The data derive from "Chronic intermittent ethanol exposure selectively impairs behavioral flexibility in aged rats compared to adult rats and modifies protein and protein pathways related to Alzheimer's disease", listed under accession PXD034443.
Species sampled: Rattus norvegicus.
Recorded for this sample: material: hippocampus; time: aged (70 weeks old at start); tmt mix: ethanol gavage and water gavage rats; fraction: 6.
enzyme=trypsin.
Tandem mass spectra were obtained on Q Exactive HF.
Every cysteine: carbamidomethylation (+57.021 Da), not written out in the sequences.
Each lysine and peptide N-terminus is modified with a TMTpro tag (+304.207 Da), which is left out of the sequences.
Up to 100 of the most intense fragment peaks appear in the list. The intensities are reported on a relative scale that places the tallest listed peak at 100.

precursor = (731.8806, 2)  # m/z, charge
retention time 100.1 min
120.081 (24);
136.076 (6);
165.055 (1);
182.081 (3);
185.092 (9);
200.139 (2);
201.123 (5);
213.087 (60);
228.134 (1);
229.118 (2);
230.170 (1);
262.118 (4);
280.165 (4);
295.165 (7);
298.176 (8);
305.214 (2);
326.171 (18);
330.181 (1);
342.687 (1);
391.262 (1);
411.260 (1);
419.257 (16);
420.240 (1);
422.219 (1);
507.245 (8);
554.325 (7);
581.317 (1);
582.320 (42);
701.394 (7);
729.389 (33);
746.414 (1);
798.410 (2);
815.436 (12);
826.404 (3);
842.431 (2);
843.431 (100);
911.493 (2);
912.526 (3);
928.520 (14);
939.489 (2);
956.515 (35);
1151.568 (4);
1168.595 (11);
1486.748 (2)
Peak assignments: 182.081 = y1, 295.165 = y2, 507.245 = y4, 419.257 = b1, 582.320 = b2, 729.389 = b3, 843.431 = b4, 956.515 = b5, 1168.595 = b7, 826.404 = b4-NH3, 939.489 = b5-NH3, 1151.568 = b7-NH3, 391.262 = a1, 554.325 = a2, 701.394 = a3, 815.436 = a4, 928.520 = a5, 185.092 = int(PD-CO), 200.139 = int(NL-CO), 201.123 = int(DI-CO), 213.087 = int(PD), 228.134 = int(NL), 229.118 = int(DI), 262.118 = int(FN), 326.171 = int(LPD), 120.081 = Imm-F, 136.076 = Imm-Y, 305.214 = intact tag
Proposed peptides: {"NYFNLPDIY": "firm"}
Modifications: only the fixed ones
Precursor error: +0.1 ppm
Share of listed intensity explained: 93%
Backbone bonds with an ion: 7 of 8
Species: Rattus norvegicus
Neutral mass: 1461.747 Da
Residues the ladder does not order: P6-D7